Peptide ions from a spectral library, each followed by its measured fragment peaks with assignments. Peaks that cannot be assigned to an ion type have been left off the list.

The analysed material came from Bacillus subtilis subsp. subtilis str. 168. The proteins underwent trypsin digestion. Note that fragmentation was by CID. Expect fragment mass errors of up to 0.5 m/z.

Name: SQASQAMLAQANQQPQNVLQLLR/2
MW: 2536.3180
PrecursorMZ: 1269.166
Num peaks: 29
401.52 2 y3
529.44 10 y4
555.30 5 b6-18
642.51 10 y5
799.61 3 b8-18
817.59 7 b8
855.72 8 y7
870.60 6 b9-18
888.60 9 b9
1016.59 3 b10
1080.84 100 y9
1087.67 12 b11
1191.91 6 y10-17
1201.79 3 b12
1208.90 33 y10
1329.79 9 b13
1336.95 8 y11
1450.96 33 y12
1457.94 25 b14
1504.98 4 y13-17
1522.04 31 y13
1650.08 28 y14
1683.05 2 b16
1704.05 4 y15-17
1721.15 23 y15
1834.18 5 y16
1895.99 7 b18
1965.28 13 y17
1992.17 2 b19-17
Estimated probability: 0.99

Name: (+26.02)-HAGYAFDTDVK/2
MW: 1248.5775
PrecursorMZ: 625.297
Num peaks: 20
235.15 11 b2
246.16 20 y2
455.24 11 b4
462.27 24 y4
526.35 15 b5
577.50 7 y5
616.24 92 precursor-18(2+)
673.38 7 b6
724.59 7 y6
788.42 46 b7
789.60 12 b7 13C
795.49 16 y7
958.67 12 y8
1004.49 100 b9
1005.57 13 b9 13C
1015.64 45 y9
1016.60 8 y9 13C
1086.68 29 y10
1103.72 33 b10
1104.70 7 b10 13C
Estimated probability: 0.85